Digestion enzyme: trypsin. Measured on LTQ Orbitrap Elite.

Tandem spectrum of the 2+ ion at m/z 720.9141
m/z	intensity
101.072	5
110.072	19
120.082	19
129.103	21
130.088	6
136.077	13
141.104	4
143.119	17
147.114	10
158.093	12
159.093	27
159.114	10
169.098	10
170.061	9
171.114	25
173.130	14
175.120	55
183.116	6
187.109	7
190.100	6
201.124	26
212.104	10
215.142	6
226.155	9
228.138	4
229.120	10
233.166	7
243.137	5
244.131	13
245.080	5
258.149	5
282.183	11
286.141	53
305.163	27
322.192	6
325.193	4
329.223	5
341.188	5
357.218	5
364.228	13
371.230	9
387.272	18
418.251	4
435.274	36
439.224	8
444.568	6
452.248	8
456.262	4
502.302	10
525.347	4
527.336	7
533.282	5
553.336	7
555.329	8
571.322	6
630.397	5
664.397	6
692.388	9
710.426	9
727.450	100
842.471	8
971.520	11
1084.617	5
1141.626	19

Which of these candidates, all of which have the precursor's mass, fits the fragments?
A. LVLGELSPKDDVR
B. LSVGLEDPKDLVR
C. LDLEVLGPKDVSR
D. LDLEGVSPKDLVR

B

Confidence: 0.99
What each peak is: 158.093 y1-NH3, 173.130 a2, 175.120 y1, 183.116 b2-H2O, 201.124 b2, 244.131 internal SVG, 282.183 b3-H2O, 357.218 b4, 364.228 y6++, 387.272 y3, 502.302 y4, 553.336 internal PKDLV, 571.322 y10++, 630.397 y5, 710.426 y6-NH3, 727.450 y6, 842.471 y7, 971.520 y8, 1084.617 y9, 1141.626 y10